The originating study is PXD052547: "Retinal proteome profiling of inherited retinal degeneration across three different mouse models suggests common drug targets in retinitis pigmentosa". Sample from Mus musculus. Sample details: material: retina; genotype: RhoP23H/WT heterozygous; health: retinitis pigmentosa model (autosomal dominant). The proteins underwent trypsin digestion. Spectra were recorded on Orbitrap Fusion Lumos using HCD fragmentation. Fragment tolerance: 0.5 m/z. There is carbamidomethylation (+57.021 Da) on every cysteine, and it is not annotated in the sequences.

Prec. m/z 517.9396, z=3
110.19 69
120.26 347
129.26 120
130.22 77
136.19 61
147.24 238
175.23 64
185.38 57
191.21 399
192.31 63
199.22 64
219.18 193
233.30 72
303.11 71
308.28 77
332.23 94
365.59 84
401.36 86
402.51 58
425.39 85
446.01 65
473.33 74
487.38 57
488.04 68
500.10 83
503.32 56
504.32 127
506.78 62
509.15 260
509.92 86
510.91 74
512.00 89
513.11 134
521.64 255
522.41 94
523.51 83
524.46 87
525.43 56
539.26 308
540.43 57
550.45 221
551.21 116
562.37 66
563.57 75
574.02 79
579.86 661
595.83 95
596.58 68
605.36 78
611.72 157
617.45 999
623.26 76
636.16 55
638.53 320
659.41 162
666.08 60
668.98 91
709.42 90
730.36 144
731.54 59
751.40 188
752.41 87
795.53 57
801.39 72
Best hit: KCLEQAALVNYSR
Estimated confidence: 0.99
Modified residues: only the fixed ones; Molecular formula: C66H110N20O21S; Monoisotopic mass: 1550.7875 Da; Matched intensity: 19%; Cleavages seen: 6 of 12; Protein match: Calcium-dependent secretion activator 1 (Cadps, Q80TJ1); Protein positions: 842-854; Taxon: Mus musculus; Measured neutral mass: 1550.797 Da
Marked peaks:
110.19 69 ?
120.26 347 ?
129.26 120 ?
130.22 77 ?
136.19 61 ?
147.24 238 ?
175.23 64 y1+
185.38 57 ?
191.21 399 ?
192.31 63 ?
199.22 64 ?
219.18 193 ?
233.30 72 ?
303.11 71 ?
308.28 77 ?
332.23 94 ?
365.59 84 b6++
401.36 86 b7++
402.51 58 ?
425.39 85 ?
446.01 65 ?
473.33 74 ?
487.38 57 ?
488.04 68 ?
500.10 83 ?
503.32 56 ?
504.32 127 ?
506.78 62 ?
509.15 260 ?
509.92 86 ?
510.91 74 ?
512.00 89 ?
513.11 134 ?
521.64 255 ?
522.41 94 ?
523.51 83 ?
524.46 87 ?
525.43 56 ?
539.26 308 y4+
540.43 57 y4+ isotope
550.45 221 ?
551.21 116 ?
562.37 66 ?
563.57 75 ?
574.02 79 ?
579.86 661 ?
595.83 95 ?
596.58 68 ?
605.36 78 ?
611.72 157 ?
617.45 999 ?
623.26 76 ?
636.16 55 ?
638.53 320 y5+
659.41 162 b5+
666.08 60 ?
668.98 91 ?
709.42 90 ?
730.36 144 b6+
731.54 59 b6+ isotope
751.40 188 y6+
752.41 87 y6+ isotope
795.53 57 ?
801.39 72 b7+